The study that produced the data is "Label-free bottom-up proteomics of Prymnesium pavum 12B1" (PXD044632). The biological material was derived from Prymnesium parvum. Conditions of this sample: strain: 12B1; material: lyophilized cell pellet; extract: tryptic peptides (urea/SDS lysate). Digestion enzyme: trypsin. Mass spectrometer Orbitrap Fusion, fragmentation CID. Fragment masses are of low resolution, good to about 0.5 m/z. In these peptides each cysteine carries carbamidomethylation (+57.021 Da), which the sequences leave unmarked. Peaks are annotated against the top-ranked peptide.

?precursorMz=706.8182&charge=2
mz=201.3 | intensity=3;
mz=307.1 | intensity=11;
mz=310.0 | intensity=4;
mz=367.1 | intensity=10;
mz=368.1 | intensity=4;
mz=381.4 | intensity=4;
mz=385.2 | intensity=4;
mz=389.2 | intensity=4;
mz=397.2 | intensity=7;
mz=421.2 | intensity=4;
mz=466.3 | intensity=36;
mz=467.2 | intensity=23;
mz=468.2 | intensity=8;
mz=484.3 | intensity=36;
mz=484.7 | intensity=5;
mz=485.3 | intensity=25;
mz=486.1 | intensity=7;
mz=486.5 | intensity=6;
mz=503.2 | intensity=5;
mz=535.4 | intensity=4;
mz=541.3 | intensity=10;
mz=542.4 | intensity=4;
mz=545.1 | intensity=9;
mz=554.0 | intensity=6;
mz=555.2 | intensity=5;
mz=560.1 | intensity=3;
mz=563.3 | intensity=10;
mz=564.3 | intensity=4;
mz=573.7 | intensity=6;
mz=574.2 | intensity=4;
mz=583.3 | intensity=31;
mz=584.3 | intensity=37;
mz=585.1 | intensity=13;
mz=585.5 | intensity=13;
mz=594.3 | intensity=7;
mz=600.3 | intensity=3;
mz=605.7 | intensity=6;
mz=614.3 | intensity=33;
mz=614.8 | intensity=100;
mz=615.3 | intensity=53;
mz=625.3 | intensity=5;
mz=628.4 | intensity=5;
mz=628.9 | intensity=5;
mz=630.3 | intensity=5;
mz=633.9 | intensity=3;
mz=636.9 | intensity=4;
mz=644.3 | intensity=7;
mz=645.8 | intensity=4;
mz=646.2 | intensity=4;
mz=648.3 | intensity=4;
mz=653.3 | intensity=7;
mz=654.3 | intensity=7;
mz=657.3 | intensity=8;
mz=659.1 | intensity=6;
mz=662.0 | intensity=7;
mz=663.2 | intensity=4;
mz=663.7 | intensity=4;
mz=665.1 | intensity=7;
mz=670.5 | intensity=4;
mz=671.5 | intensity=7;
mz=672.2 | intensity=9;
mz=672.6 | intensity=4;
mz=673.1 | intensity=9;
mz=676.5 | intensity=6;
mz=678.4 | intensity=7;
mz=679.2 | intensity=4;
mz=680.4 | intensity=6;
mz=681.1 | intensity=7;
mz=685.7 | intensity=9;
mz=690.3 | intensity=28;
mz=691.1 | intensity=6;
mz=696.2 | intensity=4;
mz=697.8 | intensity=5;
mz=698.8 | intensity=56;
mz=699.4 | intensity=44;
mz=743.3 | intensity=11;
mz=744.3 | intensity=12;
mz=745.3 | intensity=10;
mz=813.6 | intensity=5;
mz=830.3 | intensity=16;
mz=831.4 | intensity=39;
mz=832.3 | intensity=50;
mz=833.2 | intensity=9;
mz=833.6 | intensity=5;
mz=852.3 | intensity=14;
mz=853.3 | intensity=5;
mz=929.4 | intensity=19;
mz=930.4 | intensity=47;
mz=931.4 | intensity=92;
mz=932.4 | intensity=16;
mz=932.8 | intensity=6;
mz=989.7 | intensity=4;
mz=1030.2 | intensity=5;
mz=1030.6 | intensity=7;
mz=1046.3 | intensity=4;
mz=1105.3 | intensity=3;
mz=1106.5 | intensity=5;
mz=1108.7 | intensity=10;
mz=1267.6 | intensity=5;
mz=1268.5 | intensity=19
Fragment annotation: [(381.4, "y3"), (541.3, "y4"), (628.4, "y5"), (743.3, "y6"), (830.3, "y7"), (929.4, "y8"), (614.3, "y11++"), (385.2, "b4"), (484.3, "b5"), (583.3, "b6"), (670.5, "b7"), (367.1, "b4-H2O"), (466.3, "b5-H2O"), (698.8, "p-NH3++"), (542.4, "y4 13C")]
Ranking: {"ADPTVVSDSCAYK": "99%"}
Modified residues: only the fixed ones
Elemental formula: C59H93N15O23S
Theoretical neutral mass: 1411.6289 Da
Mass error: -5.0 ppm
Bonds covered: 8 of 12
Source protein: PSI domain-containing protein (AB1Y20_002843, A0AB34JA34)
Residues: 23-35
Species: Prymnesium parvum
Measured neutral mass: 1411.622 Da
Residues the ladder does not order: A1-D2, P3-T4, A11-K13